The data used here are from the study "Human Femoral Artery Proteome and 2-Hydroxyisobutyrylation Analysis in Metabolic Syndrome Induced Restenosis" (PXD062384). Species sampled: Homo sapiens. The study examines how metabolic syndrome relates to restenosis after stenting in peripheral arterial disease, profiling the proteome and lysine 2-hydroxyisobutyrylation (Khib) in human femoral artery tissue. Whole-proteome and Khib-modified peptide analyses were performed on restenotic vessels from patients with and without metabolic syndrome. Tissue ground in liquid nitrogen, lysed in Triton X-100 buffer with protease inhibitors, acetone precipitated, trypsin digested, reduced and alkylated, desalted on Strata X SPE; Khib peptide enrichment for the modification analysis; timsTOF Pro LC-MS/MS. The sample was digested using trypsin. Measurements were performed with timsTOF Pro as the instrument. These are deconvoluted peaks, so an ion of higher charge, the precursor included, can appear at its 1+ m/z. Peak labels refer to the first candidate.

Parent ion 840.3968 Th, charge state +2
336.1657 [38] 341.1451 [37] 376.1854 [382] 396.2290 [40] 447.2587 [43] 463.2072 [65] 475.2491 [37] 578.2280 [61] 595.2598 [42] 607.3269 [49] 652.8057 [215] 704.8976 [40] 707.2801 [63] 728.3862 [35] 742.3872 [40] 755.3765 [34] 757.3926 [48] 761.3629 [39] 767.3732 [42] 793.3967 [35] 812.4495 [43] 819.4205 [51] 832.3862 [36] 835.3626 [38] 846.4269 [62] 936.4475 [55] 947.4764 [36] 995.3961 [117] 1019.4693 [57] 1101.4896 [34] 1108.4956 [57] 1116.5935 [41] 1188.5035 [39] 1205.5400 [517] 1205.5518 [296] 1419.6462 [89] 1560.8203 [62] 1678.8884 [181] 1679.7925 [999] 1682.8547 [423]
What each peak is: y3 +C[Carbamidomethyl]QR at 463.2072, y4 +D at 578.2280, y5 +E at 707.2801, y6 +K at 835.3626, y7 +C[Carbamidomethyl] at 995.3961, y8 +L at 1108.4956, y9 +P at 1205.5400, y10(2+) +V at 652.8057, y11 +D at 1419.6462, b3 +FLD at 376.1854, b4 +V at 475.2491, y9-NH3 at 1188.5035, a4 at 447.2587, prec at 1679.7925
Best hit: FLDVPLC[Carbamidomethyl]KEDC[Carbamidomethyl]QR, probability 0.99
Modified residues: carbamidomethylation on C7 and carbamidomethylation on C11
Calculated monoisotopic mass: 1678.7807 Da
Explained intensity: 59%
Cleavages seen: 9 of 12
Protein match: Folate receptor beta (FOLR2, P14207)
Position in protein: 123-135
Protein's organism: Homo sapiens
Stretches of unproven order: F1-L2, C11-R13